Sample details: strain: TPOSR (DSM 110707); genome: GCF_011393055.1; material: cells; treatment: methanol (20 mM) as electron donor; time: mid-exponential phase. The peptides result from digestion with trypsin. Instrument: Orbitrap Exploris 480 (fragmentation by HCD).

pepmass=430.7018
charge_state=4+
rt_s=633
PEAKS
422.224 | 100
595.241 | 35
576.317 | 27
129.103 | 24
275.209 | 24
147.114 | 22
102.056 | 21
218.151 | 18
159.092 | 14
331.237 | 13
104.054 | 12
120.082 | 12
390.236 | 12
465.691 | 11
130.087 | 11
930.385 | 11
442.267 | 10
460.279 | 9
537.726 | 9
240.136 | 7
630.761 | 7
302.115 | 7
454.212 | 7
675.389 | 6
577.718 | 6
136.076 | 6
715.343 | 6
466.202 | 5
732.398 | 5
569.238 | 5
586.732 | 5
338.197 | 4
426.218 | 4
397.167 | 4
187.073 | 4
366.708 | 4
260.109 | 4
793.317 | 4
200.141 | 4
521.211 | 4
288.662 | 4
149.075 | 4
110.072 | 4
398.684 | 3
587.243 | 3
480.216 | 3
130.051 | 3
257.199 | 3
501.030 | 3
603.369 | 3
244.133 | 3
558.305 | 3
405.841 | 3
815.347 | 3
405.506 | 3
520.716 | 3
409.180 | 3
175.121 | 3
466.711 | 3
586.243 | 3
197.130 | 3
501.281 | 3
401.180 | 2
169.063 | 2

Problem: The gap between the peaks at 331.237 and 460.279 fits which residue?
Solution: The gap comes to 129.042. The residue that fits is glutamate (E), residue mass 129.043.

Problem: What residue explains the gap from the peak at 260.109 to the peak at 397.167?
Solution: The gap is 137.058, which matches histidine (H), residue mass 137.059.

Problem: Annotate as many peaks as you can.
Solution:
  147.114 y1 +K
  218.151 y2 +A
  331.237 y3 +L
  460.279 y4 +E
  260.109 b2 +MQ
  397.167 b3 +H
  398.684 b6^2 +ERN
  480.216 b7^2 +Y
  537.726 b8^2 +D
  595.241 b9^2 +D
  630.761 b10^2 +A
  129.103 y1-18
  130.087 y1-17
  200.141 y2-18
  442.267 y4-18
  454.212 y8-17^2
  586.243 b9-18^2
  586.732 b9-17^2
  102.056 Imm-E
  104.054 Imm-M
  110.072 Imm-H
  136.076 Imm-Y

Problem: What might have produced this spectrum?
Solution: MQHERNYDDAELAK
Chance of being right: 99%

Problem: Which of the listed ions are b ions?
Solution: b2, b3, b6, b7, b8, b9 and b10.

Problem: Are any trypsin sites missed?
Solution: The missed-cleavage count is 1, with no cut after R5.

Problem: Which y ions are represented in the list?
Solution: y1, y2, y3 and y4.

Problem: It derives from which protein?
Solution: Formate--tetrahydrofolate ligase (fhs, A0A6N7ITA8, Desulfofundulus thermobenzoicus), residues 156 to 169; number of other genes with the same peptide: 1.